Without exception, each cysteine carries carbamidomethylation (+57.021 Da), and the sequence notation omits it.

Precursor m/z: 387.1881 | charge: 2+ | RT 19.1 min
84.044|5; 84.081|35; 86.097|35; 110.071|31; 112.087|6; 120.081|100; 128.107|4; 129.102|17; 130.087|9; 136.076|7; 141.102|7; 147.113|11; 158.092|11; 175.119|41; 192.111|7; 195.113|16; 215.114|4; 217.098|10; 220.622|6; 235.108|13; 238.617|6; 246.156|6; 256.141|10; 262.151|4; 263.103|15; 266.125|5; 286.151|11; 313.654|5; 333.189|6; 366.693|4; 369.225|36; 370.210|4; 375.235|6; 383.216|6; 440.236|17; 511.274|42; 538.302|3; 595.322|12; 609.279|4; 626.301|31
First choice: FDAGHAR, probability 99%
Mods: none; Elemental formula: C33H48N12O10; Calculated mass: 772.3616 Da; Precursor mass error: +0.0 ppm; Explained intensity: 57%; Bonds covered: 6 of 6; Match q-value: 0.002; Observed mass: 772.362 Da; Residues whose order the peaks leave open: none
Interpreted peaks:
84.044|5 (unknown); 84.081|35 (unknown); 86.097|35 (unknown); 110.071|31 (H immonium); 112.087|6 (R-NH3 immonium); 120.081|100 (F immonium); 128.107|4 (unknown); 129.102|17 (unknown); 130.087|9 (unknown); 136.076|7 (unknown); 141.102|7 (unknown); 147.113|11 (unknown); 158.092|11 (y1-NH3); 175.119|41 (y1); 192.111|7 (unknown); 195.113|16 (unknown); 215.114|4 (unknown); 217.098|10 (unknown); 220.622|6 (y4²⁺); 235.108|13 (a2); 238.617|6 (unknown); 246.156|6 (y2); 256.141|10 (y5²⁺); 262.151|4 (unknown); 263.103|15 (b2); 266.125|5 (internal AGH); 286.151|11 (unknown); 313.654|5 (y6²⁺); 333.189|6 (unknown); 366.693|4 (unknown); 369.225|36 (unknown); 370.210|4 (unknown); 375.235|6 (unknown); 383.216|6 (y3); 440.236|17 (y4); 511.274|42 (y5); 538.302|3 (unknown); 595.322|12 (unknown); 609.279|4 (y6-NH3); 626.301|31 (y6)

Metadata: The sample was sourced from Bombyx mori. The peptides result from digestion with trypsin. These are HCD spectra acquired on Orbitrap Exploris 480.